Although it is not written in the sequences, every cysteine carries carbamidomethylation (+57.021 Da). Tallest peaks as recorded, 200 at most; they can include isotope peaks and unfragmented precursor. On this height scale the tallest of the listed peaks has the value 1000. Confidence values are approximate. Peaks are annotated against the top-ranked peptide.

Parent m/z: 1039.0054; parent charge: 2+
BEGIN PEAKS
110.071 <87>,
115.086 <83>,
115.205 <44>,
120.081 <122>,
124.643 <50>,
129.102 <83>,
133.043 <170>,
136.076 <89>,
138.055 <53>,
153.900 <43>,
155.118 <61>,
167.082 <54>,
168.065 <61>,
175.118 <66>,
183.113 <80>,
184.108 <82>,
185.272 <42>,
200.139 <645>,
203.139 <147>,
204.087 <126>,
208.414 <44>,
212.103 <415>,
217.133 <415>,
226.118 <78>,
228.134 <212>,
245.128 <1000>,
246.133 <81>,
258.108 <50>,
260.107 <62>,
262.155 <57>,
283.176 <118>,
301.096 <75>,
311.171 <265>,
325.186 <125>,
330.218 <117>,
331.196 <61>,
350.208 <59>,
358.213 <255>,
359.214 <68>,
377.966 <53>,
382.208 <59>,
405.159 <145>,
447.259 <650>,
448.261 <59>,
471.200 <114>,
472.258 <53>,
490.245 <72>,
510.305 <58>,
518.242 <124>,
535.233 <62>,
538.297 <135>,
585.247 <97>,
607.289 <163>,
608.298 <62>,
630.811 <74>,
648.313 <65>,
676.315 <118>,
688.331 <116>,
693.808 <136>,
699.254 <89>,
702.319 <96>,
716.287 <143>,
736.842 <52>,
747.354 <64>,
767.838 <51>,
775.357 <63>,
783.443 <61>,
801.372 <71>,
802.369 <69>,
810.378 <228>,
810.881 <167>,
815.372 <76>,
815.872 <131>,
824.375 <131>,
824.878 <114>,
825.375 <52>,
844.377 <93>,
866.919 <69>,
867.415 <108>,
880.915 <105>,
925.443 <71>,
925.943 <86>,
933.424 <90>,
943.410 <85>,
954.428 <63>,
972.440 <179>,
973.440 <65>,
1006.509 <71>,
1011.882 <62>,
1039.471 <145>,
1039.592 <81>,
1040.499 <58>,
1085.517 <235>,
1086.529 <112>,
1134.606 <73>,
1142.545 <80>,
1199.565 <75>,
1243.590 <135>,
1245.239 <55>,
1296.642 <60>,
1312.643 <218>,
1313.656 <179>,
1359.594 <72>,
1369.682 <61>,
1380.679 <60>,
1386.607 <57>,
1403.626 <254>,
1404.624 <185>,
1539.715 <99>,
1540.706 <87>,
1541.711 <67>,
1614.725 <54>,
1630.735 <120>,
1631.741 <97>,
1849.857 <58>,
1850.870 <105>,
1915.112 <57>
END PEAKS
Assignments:
ion	m/z
immonium F	120.081
immonium C(cam)	133.043
a2	200.139
y2	203.139
b2	228.134
internal PNV	311.171
b3	325.186
y3	350.208
internal PFI	358.213
internal PFI iso1	359.214
internal CPF	405.159
y4	447.259
y4 iso1	448.261
internal PNVC	471.200
a5	510.305
internal CPFI	518.242
b5	538.297
internal PNVCN	585.247
y5	607.289
b11-NH3²⁺	648.313
internal PNVCNM	716.287
y7-H2O	747.354
b14²⁺	815.872
y16²⁺	925.443
y16²⁺ iso1	925.943
b8	943.410
y9	1006.509
y10	1134.606
b10	1199.565
b11	1312.643
b11 iso1	1313.656
b12	1369.682
y13	1539.715
y13 iso1	1540.706
y13 iso2	1541.711
b14	1630.735
b14 iso1	1631.741
y16	1849.857
y16 iso1	1850.870
Best hit: NLPNVCNMKQIGTCPFIA
Match probability: 0.99
PTMs: only the fixed ones; Calculated mass: 2075.9955 Da; Mass error: +0.4 ppm; Explained intensity: 40%; Specificity: one end was not made by the enzyme; Order not shown by the fragments: N1-L2, N4-V5, C6-M8, I17-A18

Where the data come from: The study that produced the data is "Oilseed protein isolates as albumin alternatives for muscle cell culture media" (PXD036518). The sample: organism: Brassica napus; material: rapeseed protein isolate; extract: alkaline extraction, acid precipitation, soluble at pH 7.2, ultrafiltration 3 kDa. Enzyme used for proteolysis: trypsin. Instrument used: Orbitrap Exploris 480. Fragmentation used: HCD.